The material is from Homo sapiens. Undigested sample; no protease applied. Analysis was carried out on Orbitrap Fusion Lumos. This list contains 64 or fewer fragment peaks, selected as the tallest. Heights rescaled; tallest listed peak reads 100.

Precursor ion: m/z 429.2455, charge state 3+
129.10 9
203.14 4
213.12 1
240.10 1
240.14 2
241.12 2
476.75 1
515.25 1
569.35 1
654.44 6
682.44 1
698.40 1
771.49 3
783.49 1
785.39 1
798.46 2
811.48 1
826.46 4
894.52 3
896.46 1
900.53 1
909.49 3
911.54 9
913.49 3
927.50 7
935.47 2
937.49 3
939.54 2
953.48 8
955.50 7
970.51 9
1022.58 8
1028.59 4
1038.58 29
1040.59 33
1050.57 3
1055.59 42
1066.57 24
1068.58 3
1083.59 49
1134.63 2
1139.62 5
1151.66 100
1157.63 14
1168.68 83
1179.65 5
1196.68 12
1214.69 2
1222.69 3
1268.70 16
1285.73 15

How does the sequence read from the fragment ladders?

For the precursor at m/z 429.2455 in charge state 3+, the neutral mass is 1284.715 Da.

y series, C-terminal end first, starting from the mass of water plus a proton (19.018):
y2 203.14: +184.12 = a gap, perhaps A + L/I
y 771.49: +568.35 = an unresolved gap
y 900.53: +129.04 = E
y 1028.59: +128.06 = Q
y 1157.63: +129.04 = E
From: last y ion; to: whole peptide (MH+); difference: 128.09 = K

The b series goes from the N-terminus, and its starting value is a proton (1.007):
b 515.25: +514.24 = an unresolved gap
b 785.39: +270.14 = a gap, perhaps N + R
b 913.49: +128.10 = K
b 970.51: +57.02 = G
b 1083.59: +113.08 = L/I
b 1196.68: +113.09 = L/I
The gap from the last b ion to the whole peptide (MH+, less water) is 71.03, which corresponds to A

Together the steps give KEQE<gap 270.14>KGLLA, with each open stretch written as its mass. Mass does not tell L from I, so L stands for either.

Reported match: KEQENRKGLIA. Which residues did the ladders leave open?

270.14 Da is NR, whose residues add up to 270.144.
The whole peptide comes to 1284.715 Da, against 1284.715 measured.

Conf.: 99%
Assigned peaks: 203.14 is y2+, 771.49 is y7+, 900.53 is y8+, 1028.59 is y9+, 1157.63 is y10+, 515.25 is b4+, 785.39 is b6+, 913.49 is b7+, 970.51 is b8+, 1083.59 is b9+, 1196.68 is b10+, 1139.62 is y10-H2O+, 240.14 is b2-H2O+, 241.12 is b2-NH3+, 896.46 is b7-NH3+, 953.48 is b8-NH3+, 476.75 is b8-H2O++, 1066.57 is b9-NH3+, 1179.65 is b10-NH3+, 1055.59 is a9+, 1168.68 is a10+, 1285.73 is p+